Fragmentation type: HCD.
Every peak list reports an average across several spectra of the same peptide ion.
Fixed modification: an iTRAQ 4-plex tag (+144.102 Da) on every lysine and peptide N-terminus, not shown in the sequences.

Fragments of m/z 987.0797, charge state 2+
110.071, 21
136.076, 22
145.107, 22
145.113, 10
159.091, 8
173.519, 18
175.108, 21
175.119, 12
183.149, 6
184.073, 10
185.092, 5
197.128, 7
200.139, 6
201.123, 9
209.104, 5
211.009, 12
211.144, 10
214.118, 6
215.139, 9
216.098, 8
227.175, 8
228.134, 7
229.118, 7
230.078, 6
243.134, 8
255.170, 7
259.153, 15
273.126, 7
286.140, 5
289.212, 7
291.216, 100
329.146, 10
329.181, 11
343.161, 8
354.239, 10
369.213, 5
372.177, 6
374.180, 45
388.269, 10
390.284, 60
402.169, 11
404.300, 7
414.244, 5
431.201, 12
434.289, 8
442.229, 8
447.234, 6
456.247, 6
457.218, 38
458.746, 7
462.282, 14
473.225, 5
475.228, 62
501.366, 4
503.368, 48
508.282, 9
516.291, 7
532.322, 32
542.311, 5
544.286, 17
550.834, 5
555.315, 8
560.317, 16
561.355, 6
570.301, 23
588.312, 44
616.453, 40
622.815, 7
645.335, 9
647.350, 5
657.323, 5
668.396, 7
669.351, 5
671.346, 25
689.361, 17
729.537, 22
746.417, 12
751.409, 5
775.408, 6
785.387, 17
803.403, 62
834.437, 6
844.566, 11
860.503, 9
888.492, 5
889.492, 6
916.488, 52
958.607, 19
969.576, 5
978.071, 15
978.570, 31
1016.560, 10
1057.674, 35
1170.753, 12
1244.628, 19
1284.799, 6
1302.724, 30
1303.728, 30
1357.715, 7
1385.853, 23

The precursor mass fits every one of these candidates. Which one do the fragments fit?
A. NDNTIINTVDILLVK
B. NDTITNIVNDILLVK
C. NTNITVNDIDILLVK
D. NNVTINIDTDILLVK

B fits best. The counts of b and y ions that match are 10 for A, 20 for B, 9 for C and 9 for D.

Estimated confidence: secure
Annotated peaks: 145.107 (whole tag) | 197.128 (int(TI-H2O)) | 200.139 (int(NI-CO)) | 201.123 (int(DI-CO)) | 214.118 (int(VN)) | 215.139 (int(TI)) | 216.098 (int(TN)) | 227.175 (int(IL)) | 228.134 (int(NI)) | 229.118 (int(DI)) | 230.078 (int(ND)) | 259.153 (b1) | 291.216 (y1) | 329.146 (int(VND)) | 329.181 (int(ITN)) | 343.161 (int(NDI)) | 374.180 (b2) | 390.284 (y2) | 442.229 (int(IVND)) | 447.234 (a3) | 456.247 (int(NDIL)) | 457.218 (b3-H2O) | 475.228 (b3) | 503.368 (y3) | 560.317 (a4) | 570.301 (b4-H2O) | 588.312 (b4) | 616.453 (y4) | 671.346 (b5-H2O) | 689.361 (b5) | 729.537 (y5) | 775.408 (a6) | 785.387 (b6-H2O) | 803.403 (b6) | 844.566 (y6) | 888.492 (a7) | 916.488 (b7) | 958.607 (y7) | 978.071 (precursor-H2O(2+)) | 978.570 (precursor-NH3(2+)) | 1057.674 (y8) | 1170.753 (y9) | 1244.628 (b10) | 1284.799 (y10) | 1357.715 (b11) | 1385.853 (y11)